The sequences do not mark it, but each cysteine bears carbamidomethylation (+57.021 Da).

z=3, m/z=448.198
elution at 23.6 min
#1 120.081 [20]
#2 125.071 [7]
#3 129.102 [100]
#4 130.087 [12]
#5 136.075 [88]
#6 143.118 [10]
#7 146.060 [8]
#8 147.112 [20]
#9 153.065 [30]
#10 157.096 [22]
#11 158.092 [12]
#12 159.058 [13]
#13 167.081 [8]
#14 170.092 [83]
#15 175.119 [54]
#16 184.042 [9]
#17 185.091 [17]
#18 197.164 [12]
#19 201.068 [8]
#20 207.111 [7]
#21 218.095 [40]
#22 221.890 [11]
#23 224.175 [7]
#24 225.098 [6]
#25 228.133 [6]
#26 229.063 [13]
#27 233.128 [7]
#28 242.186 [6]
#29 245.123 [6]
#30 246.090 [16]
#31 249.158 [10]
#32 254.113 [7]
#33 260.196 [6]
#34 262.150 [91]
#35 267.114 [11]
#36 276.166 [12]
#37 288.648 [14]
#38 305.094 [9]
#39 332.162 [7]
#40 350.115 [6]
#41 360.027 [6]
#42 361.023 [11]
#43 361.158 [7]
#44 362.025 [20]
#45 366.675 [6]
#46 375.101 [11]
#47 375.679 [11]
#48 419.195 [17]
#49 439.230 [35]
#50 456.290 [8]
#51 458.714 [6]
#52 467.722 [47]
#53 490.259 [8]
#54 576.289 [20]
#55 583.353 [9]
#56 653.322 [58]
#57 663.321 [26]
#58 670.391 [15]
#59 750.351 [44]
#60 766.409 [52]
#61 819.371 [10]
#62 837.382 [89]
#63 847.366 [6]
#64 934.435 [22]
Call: NMYPSSSHYTR, 0.99
Intensity explained: 47%; Backbone bonds with an ion: 9 of 10; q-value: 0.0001; Taxon: Mus musculus; Order not shown by the fragments: N1-M2
Ions assigned: 837.382 -> y7, 136.075 -> immonium Y, 175.119 -> y1, 467.722 -> y8++, 750.351 -> y6, 218.095 -> a2, 439.230 -> y3, 663.321 -> y5, 934.435 -> y8, 157.096 -> internal-PS-CO, 576.289 -> y4, 185.091 -> internal-PS, 419.195 -> y7++, 246.090 -> b2, 288.648 -> y4++, 229.063 -> b2-NH3, 158.092 -> y1-NH3, 276.166 -> y2, 375.679 -> y6++, 819.371 -> y7-H2O, 167.081 -> internal-PS-H2O, 332.162 -> y5++, 225.098 -> internal-SH, 458.714 -> y8-H2O++, 366.675 -> y6-H2O++

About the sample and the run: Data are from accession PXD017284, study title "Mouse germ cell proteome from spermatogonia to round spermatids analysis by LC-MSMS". The sample was sourced from Mus musculus. Experimental condition: material: male germ cells; fraction: fraction 3. The digestion used trypsin. Spectra were acquired by HCD fragmentation; the instrument was Q Exactive HF.